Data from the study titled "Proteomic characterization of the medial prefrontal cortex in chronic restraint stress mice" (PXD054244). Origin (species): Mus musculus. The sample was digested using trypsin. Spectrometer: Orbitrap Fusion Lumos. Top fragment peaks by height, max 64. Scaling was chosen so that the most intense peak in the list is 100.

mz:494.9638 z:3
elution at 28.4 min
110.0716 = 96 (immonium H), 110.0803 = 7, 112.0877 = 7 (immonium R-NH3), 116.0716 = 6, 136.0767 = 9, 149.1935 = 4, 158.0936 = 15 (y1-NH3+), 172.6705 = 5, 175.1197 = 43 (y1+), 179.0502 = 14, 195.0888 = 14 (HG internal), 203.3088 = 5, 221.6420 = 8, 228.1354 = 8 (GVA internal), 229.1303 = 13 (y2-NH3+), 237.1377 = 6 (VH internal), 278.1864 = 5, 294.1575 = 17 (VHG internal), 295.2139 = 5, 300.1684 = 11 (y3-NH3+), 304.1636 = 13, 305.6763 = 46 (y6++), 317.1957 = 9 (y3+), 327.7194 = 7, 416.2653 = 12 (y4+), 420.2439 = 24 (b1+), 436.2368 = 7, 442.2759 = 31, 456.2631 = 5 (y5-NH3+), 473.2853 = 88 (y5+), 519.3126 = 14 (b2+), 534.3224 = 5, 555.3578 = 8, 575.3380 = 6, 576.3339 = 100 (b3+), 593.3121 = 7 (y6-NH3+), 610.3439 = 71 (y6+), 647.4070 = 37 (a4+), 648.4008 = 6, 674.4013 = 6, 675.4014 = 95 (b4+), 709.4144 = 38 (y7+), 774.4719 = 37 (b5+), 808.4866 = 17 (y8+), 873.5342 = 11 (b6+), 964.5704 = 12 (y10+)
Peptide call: [TMTpro]-DVGVVVHGVAAR (secure)
Modified residues: a TMTpro tag on the N-terminus
Theoretical neutral mass: 1481.8639 Da
Bonds covered: 10 of 11
Protein's organism: Mus musculus